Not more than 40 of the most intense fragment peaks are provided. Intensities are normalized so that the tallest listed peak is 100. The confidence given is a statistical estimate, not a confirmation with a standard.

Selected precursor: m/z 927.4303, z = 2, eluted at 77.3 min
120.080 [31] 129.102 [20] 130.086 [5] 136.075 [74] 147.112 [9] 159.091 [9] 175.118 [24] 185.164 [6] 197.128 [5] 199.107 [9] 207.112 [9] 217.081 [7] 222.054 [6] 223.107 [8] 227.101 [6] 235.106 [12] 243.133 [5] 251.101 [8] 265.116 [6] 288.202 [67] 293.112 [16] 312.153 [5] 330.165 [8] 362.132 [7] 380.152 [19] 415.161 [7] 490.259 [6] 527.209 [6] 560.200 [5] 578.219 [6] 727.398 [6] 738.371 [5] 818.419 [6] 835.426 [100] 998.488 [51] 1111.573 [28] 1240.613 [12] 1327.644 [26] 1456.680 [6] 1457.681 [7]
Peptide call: FSYESELYPTFSDIR, 99%
Modifications: none | Molecular formula: C86H120N18O28 | Monoisotopic mass: 1852.8519 Da | Cleavages seen: 11 of 14 | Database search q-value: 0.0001 | Organism: Mus musculus | Observed mass: 1852.846 Da | Order not shown by the fragments: F1-S2, T10-F11, S12-D13
Peak assignments:
120.080 [31] [imm F] 129.102 [20] [n/a] 130.086 [5] [n/a] 136.075 [74] [imm Y] 147.112 [9] [n/a] 159.091 [9] [n/a] 175.118 [24] [y1] 185.164 [6] [n/a] 197.128 [5] [n/a] 199.107 [9] [internal PT] 207.112 [9] [a2] 217.081 [7] [internal ES] 222.054 [6] [n/a] 223.107 [8] [internal SY-CO] 227.101 [6] [n/a] 235.106 [12] [b2] 243.133 [5] [internal EL] 251.101 [8] [internal SY] 265.116 [6] [internal YE-CO] 288.202 [67] [y2] 293.112 [16] [internal YE] 312.153 [5] [internal SEL-H2O] 330.165 [8] [internal SEL] 362.132 [7] [n/a] 380.152 [19] [n/a] 415.161 [7] [n/a] 490.259 [6] [y4] 527.209 [6] [b4] 560.200 [5] [n/a] 578.219 [6] [n/a] 727.398 [6] [n/a] 738.371 [5] [y6] 818.419 [6] [n/a] 835.426 [100] [y7] 998.488 [51] [y8] 1111.573 [28] [y9] 1240.613 [12] [y10] 1327.644 [26] [y11] 1456.680 [6] [y12] 1457.681 [7] [y12+i]

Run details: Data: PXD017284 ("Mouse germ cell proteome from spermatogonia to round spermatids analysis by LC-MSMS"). The sample derives from Mus musculus. Experimental condition: material: male germ cells; fraction: fraction 2. Peptides were generated by digestion with trypsin. Fragmentation by HCD; spectra measured on Q Exactive HF.